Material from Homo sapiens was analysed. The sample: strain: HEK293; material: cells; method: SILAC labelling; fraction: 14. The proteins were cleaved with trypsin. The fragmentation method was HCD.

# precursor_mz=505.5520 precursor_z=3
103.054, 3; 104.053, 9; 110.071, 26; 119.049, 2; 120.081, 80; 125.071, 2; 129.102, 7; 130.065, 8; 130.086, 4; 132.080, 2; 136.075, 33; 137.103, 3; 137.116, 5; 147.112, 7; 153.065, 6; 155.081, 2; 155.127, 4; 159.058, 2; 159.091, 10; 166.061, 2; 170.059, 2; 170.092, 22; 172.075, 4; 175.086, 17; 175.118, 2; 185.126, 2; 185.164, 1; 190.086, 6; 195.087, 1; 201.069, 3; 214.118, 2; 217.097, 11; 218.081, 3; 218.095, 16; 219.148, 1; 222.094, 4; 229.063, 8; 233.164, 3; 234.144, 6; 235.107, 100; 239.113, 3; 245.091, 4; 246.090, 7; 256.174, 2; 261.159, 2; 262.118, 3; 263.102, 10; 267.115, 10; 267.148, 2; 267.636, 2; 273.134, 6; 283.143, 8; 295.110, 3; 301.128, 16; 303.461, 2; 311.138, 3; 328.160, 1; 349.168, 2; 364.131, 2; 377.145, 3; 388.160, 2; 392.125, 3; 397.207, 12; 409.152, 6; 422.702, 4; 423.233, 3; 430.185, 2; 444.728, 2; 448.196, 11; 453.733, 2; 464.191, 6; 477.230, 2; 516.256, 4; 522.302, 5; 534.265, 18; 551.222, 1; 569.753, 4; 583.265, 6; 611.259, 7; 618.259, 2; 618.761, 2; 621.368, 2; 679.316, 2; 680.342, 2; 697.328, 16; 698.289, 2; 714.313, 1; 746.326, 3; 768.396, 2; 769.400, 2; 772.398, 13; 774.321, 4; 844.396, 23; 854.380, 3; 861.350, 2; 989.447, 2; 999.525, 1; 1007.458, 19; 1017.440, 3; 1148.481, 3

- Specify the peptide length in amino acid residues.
  The peptide is 11 residues long.

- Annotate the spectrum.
  * 147.112 = y1
* 234.144 = y2
* 397.207 = y3
* 534.265 = y4
* 267.636 = y4(2+)
* 697.328 = y5
* 349.168 = y5(2+)
* 844.396 = y6
* 422.702 = y6(2+)
* 1007.458 = y7
* 569.753 = y8(2+)
* 263.102 = b2
* 377.145 = b3
* 129.102 = y1-H2O
* 130.086 = y1-NH3
* 516.256 = y4-H2O
* 679.316 = y5-H2O
* 989.447 = y7-H2O
* 618.259 = y9-NH3(2+)
* 245.091 = b2-H2O
* 235.107 = a2
* 218.095 = int. NM-CO
* 246.090 = int. NM
* 262.118 = int. FN
* 267.115 = int. MY-CO
* 273.134 = int. YH-CO
* 283.143 = int. YF-CO
* 295.110 = int. MY
* 301.128 = int. YH
* 311.138 = int. YF
* 388.160 = int. HYS
* 409.152 = int. NMY
* 448.196 = int. FYH
* 464.191 = int. YHY
* 551.222 = int. YHYS
* 611.259 = int. YFYH
* 104.053 = imm M
* 110.071 = imm H
* 120.081 = imm F
* 136.075 = imm Y
* 618.761 = y9-NH3(2+) isotope

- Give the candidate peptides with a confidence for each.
  #1 DFNMYFYHYSK (confidence 0.99)

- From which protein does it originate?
  E3 ubiquitin-protein ligase UBR1 (UBR1, Q8IWV7), residues 830 to 840.